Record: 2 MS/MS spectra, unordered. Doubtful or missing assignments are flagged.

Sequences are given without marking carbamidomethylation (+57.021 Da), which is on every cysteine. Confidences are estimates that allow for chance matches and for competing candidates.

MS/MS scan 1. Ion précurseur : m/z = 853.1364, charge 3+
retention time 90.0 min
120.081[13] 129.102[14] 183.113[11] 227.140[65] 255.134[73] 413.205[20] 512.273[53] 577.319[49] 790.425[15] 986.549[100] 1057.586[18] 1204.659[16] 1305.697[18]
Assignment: [+26.0157]-VETGVLKPGM[+15.9949]VVTFAPVNVTTEVK
Estimated probability: 30%
Other contenders: [+26.0157]-VETGVLKP[+15.9949]GMVVTFAPVNVTTEVK (10%)
The doubt is over which residue is modified.
Annotation for the leading candidate:
mz,ion
577.319,y5
790.425,y7
986.549,y9
1057.586,y10
1204.659,y11
1305.697,y12
255.134,b2
413.205,b4
512.273,b5
129.102,y1-18
227.140,a2
120.081,F immonium

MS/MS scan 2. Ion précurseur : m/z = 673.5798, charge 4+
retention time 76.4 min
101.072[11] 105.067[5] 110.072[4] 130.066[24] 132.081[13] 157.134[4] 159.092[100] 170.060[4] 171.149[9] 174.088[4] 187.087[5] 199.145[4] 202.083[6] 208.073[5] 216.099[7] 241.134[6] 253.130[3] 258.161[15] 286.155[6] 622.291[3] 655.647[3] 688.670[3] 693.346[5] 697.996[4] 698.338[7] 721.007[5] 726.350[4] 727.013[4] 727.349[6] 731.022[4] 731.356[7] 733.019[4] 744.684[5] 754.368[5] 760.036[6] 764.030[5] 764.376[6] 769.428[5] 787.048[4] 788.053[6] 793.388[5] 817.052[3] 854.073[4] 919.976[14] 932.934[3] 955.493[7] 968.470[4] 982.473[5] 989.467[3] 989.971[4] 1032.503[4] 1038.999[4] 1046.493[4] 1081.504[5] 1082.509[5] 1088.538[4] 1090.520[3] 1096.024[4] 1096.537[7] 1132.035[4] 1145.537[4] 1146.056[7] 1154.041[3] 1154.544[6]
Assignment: no reliable match

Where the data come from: Species sampled: Homo sapiens. Sample conditions: strain: HCT116; material: cells; treatment: formaldehyde cross-linking 0.2%; extract: anti-FLAG pull-down, FLAG peptide elution. The protease used was trypsin. Fragment spectra were generated by HCD and measured on Q Exactive.